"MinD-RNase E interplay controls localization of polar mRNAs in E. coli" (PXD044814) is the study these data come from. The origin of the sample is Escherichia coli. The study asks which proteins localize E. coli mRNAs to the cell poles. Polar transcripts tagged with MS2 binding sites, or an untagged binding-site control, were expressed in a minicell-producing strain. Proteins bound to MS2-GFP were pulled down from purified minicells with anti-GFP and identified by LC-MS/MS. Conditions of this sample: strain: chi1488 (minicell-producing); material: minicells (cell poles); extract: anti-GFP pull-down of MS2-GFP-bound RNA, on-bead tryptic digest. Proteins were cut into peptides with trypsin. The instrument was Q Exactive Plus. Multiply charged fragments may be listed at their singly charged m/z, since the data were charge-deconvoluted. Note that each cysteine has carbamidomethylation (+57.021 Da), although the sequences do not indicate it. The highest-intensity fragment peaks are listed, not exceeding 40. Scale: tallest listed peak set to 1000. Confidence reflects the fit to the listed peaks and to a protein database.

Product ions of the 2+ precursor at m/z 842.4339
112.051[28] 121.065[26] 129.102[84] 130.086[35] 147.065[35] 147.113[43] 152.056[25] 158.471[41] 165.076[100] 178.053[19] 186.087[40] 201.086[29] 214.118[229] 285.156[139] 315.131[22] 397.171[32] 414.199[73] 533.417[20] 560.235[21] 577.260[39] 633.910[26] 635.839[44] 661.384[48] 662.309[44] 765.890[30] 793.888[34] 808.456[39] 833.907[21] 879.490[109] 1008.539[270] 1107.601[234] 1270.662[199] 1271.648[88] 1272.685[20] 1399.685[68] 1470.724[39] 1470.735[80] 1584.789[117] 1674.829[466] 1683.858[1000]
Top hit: VNAEYVEAFTKGEVK
Estimated probability: 99%
Backbone bonds with an ion: 10 of 14; Observed mass: 1682.853 Da
Fragment matches: 147.11 -> y1, 661.38 -> y6, 808.46 -> y7, 879.49 -> y8, 1008.54 -> y9, 1107.60 -> y10, 1270.66 -> y11, 635.84 -> y11^2, 1470.74 -> y13, 1584.79 -> y14, 214.12 -> b2, 285.16 -> b3, 414.20 -> b4, 577.26 -> b5, 129.10 -> y1-18, 130.09 -> y1-17, 397.17 -> b4-17, 560.24 -> b5-17, 833.91 -> precursor-17^2, 1683.86 -> precursor, 186.09 -> int(NA), 201.09 -> int(AE), 315.13 -> int(NAE)